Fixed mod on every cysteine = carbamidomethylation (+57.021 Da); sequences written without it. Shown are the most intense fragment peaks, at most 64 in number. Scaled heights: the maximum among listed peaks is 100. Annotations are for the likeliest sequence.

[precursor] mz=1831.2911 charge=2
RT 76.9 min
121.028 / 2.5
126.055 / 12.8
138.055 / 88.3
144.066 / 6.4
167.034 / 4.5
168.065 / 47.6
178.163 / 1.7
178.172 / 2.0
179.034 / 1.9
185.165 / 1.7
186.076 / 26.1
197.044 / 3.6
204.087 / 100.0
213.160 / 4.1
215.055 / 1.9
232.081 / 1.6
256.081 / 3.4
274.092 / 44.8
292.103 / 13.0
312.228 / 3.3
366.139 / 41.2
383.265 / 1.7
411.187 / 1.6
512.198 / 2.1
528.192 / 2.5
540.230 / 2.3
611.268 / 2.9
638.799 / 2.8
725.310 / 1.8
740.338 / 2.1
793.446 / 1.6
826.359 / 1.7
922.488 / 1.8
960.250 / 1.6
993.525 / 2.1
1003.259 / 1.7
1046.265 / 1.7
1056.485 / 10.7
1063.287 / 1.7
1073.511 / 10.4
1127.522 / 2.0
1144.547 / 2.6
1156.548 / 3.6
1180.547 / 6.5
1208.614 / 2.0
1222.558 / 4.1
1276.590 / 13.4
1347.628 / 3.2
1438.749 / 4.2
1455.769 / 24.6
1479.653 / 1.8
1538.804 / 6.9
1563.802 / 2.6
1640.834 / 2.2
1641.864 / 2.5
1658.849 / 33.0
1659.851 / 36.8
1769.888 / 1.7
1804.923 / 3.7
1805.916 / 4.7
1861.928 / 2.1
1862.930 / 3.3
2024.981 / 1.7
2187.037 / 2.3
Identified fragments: [(1073.511, "y10"), (1144.547, "y11 +A"), (213.160, "b2 +VL"), (312.228, "b3 +V"), (383.265, "b4 +A"), (793.446, "b8"), (922.488, "b9 +E"), (993.525, "b10 +A"), (1208.614, "b12 +NT"), (1056.485, "y10-NH3"), (1127.522, "y11-NH3"), (185.165, "a2"), (138.055, "HexNAc fragment oxonium"), (144.066, "HexNAc fragment oxonium"), (168.065, "HexNAc-2H2O oxonium"), (186.076, "HexNAc-H2O oxonium"), (204.087, "HexNAc oxonium"), (274.092, "NeuAc-H2O oxonium"), (292.103, "NeuAc oxonium"), (366.139, "HexHexNAc oxonium"), (512.198, "HexHexNAcFuc oxonium"), (528.192, "Hex2HexNAc oxonium"), (1455.769, "Y0"), (1658.849, "Y1"), (1861.928, "Y2"), (411.187, "internal-PPSE"), (540.230, "internal-PPSEE"), (611.268, "internal-PPSEEA"), (1659.851, "Y1 isotope"), (1862.930, "Y2 isotope")]
Assignment: VLVAPPSEEANTTK plus an N-glycan near 2206 Da; its composition is open
Confidence: 90%
Measured neutral mass: 3660.568 Da

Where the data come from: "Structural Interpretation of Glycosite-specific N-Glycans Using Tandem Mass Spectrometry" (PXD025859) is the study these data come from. Recorded for this sample: organism: Mus musculus; material: brain; treatment: untreated; extract: C18 desalting, MAX then HILIC glycopeptide enrichment. Cleavage enzyme: trypsin. Instrument: Orbitrap Fusion Lumos, HCD.